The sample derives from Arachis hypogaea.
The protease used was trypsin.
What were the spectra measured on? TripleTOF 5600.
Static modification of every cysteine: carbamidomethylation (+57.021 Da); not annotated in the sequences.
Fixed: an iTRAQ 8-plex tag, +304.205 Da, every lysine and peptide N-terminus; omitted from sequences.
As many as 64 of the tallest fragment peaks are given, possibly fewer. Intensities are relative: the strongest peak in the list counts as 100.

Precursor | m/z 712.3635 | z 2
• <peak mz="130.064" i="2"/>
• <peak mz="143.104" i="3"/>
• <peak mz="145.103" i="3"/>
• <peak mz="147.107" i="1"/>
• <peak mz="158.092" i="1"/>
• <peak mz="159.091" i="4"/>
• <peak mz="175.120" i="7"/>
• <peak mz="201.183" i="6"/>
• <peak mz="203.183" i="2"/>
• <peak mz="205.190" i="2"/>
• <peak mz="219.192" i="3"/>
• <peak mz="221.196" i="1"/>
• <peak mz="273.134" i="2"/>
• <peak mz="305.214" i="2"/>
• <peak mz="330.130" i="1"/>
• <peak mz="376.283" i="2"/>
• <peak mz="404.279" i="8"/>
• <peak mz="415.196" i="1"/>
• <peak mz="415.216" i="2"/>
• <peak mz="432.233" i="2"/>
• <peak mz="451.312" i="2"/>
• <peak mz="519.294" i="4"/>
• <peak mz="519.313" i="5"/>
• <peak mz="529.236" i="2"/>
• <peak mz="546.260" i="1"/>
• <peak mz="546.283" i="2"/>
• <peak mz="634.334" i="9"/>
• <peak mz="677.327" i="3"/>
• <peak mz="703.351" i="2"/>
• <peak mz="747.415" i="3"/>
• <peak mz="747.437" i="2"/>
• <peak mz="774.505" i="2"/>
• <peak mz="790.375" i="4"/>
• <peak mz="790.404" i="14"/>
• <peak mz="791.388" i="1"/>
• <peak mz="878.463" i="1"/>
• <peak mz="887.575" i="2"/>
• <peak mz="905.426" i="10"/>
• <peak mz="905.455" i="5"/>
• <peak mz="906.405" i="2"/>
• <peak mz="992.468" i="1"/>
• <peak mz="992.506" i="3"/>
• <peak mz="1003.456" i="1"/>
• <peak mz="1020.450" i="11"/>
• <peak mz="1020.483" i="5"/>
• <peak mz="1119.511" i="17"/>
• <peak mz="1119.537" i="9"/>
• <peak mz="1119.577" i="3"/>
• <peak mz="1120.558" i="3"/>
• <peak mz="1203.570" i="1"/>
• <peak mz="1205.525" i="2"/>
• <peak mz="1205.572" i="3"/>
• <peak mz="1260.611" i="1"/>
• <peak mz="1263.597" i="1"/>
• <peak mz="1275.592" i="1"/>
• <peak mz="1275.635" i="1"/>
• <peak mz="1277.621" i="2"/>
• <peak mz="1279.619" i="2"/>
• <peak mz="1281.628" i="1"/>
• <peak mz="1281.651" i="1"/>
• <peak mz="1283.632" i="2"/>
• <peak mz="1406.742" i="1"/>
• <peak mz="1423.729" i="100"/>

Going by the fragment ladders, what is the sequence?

The neutral mass calculated from the precursor m/z 712.3635 and charge 2+ is 1422.712 Da.

The y series is read from the C-terminus and starts from water plus a proton (19.018):
y1 175.120: +156.102 = R
y3 432.233: +257.113 = a gap that could be A + W, or E + Q
y4 546.283: +114.050 = N
y5 677.327: +131.044 = M
y6 790.404: +113.077 = L/I
y7 905.426: +115.022 = D
y8 1020.450: +115.024 = D
MH+ minus the last y ion: 403.27 = V with the terminal +304.21

The b series goes from the N-terminus, and its starting value is a proton (1.007):
b1 404.279: +403.272 = V with the terminal +304.21
b2 519.313: +115.034 = D
b3 634.334: +115.021 = D
b4 747.415: +113.081 = L/I
b5 878.463: +131.048 = M
b6 992.506: +114.043 = N
Last b -> MH+ - H2O (whole peptide): 413.20 = a stretch of undetermined residues

Result: VDDLMN<gap 257.113>R, incomplete where a mass is shown. L is written for L/I.

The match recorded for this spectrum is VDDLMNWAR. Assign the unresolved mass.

- WA: calculated 257.116, observed 257.113
The peptide's calculated mass is 1422.723 Da.

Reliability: firm, 99%
Annotation: y1 175.120; y3 432.233; y4 546.283; y5 677.327; y6 790.404; y7 905.426; y8 1020.450; b1 404.279; b2 519.313; b3 634.334; b4 747.415; b5 878.463; b6 992.506; y1-NH3 158.092; y3-NH3 415.216; a1 376.283; prec-H2O^2+ 703.351; prec 1423.729; imm W 159.091; cleaved tag 305.214